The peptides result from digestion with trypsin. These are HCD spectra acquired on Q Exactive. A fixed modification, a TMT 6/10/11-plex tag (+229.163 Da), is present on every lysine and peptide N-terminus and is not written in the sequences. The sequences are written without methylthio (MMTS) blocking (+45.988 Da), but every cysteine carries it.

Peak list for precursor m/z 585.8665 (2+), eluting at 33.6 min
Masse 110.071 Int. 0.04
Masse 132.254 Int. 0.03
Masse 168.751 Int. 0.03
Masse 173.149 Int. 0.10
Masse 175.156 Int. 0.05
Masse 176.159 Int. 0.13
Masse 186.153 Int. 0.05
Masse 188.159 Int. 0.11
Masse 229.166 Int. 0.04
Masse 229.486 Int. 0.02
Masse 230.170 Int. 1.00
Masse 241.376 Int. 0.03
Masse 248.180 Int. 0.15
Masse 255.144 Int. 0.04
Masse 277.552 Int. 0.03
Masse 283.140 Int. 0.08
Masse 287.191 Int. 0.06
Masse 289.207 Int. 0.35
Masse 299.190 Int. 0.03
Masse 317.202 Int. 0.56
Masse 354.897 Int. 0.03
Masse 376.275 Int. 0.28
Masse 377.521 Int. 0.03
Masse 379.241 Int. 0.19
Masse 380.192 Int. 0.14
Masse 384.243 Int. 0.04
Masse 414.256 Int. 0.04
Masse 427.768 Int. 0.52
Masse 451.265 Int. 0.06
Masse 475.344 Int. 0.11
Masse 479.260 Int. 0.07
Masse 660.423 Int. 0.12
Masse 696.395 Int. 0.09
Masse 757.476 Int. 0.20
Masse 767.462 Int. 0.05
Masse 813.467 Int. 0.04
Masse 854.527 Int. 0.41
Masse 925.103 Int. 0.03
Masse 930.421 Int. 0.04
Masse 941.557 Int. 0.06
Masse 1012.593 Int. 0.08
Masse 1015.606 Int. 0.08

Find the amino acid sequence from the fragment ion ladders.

The uncharged mass of the precursor at m/z 585.8665 (2+) is 1169.718 Da.

y series, read from the C-terminus, starting from water plus a proton (19.018):
y1 376.275: +357.257 = K(+229.16)
y2 475.344: +99.069 = V
y4 660.423: +185.079 = perhaps A + N, or G + Q (order unknown)
y5 757.476: +97.053 = P
y6 854.527: +97.051 = P
MH+ minus the last y ion: 316.20 = S with the terminal +229.16

b-ion ladder, read starting at the N-terminus, from a single proton (1.007):
b1 317.202: +316.195 = S with the terminal +229.16
b2 414.256: +97.054 = P

Sequence with mass gaps: SPP[gap 185.079]VK.

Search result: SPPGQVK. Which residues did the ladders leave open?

Gap 185.079 -> GQ (185.080)
Peptide mass: 1169.717 Da (calculated).

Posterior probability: 95%
Marked peaks: y1 = 376.275, y2 = 475.344, y4 = 660.423, y5 = 757.476, y5²⁺ = 379.241, y6 = 854.527, y6²⁺ = 427.768, b1 = 317.202, b2 = 414.256, a1 = 289.207, int. PGQ = 283.140, int. PPGQ = 380.192, int. PPGQV = 479.260, intact tag = 230.170